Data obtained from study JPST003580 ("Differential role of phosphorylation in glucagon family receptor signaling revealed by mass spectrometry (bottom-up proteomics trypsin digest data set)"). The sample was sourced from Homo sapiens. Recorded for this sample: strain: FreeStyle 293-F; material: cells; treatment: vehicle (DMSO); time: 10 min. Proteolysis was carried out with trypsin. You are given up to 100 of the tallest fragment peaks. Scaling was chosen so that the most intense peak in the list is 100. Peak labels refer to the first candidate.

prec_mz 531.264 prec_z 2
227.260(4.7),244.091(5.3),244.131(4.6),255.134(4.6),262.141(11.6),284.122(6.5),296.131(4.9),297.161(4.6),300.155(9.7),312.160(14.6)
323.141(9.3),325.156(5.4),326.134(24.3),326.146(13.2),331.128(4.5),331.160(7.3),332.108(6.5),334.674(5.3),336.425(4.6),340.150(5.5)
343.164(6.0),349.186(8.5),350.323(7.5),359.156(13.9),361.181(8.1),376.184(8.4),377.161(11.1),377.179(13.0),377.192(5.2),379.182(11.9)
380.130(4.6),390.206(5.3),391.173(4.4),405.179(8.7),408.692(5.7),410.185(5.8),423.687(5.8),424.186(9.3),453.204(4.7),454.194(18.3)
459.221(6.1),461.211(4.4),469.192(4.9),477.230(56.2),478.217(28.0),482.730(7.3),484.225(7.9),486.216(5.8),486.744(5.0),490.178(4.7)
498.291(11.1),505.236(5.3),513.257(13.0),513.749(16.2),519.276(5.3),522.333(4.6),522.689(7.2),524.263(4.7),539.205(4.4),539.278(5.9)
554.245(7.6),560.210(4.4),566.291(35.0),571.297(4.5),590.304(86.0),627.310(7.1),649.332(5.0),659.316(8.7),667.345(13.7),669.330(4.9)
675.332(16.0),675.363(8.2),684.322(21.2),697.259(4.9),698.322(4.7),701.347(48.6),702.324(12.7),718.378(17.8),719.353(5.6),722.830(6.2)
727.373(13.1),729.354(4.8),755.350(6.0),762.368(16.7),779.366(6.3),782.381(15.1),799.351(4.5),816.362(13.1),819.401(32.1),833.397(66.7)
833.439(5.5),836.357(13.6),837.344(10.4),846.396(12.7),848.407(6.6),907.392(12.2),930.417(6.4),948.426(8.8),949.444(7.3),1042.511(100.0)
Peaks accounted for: 361.181 [y3 +GER] | 675.332 [y7] | 762.368 [y8 +S] | 819.401 [y9 +G] | 948.426 [y10 +E] | 300.155 [b3 +LEG] | 701.347 [b8] | 343.164 [y3-H2O] | 930.417 [y10-H2O]
Suggested sequence: LEGSSGGIGER (90%)
Modified residues: none | Molecular formula: C42H72N14O18 | Bond coverage: 5 of 10 | Taxon: Homo sapiens | Residues the ladder does not order: S5-I8, G9-R11